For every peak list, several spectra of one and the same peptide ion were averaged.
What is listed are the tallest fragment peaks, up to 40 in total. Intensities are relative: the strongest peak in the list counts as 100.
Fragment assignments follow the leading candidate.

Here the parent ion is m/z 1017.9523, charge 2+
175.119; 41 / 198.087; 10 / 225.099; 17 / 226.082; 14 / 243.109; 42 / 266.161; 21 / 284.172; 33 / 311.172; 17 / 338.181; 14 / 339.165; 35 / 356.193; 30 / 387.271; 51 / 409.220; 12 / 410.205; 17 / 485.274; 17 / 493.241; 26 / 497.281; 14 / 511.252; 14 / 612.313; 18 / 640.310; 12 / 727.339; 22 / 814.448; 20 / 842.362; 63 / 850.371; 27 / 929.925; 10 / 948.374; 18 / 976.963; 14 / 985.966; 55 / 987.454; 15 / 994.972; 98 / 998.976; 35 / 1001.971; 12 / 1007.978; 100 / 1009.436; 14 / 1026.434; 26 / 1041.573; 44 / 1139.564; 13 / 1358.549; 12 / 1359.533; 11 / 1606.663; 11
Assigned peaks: y2 at 284.172, y4 at 497.281, y5 at 612.313, y6 at 727.339, y7 at 842.362, b2 at 243.109, b3 at 356.193, y2-H2O at 266.161, b2-H2O at 225.099, b2-NH3 at 226.082, b3-H2O at 338.181, b3-NH3 at 339.165, b4-H2O at 409.220, b4-NH3 at 410.205, b5-NH3 at 511.252, precursor-NH3^2 at 1009.436
Possible identities:
  QNLATFCQTWDDDNVHK - 90%
Mods: none; Theoretical neutral mass: 2033.8901 Da; Bonds covered: 7 of 16; Residues the ladder does not order: Q1-N2, A4-W10, N14-V15, H16-K17

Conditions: The origin of the sample is Escherichia coli. Fragmentation was done with HCD.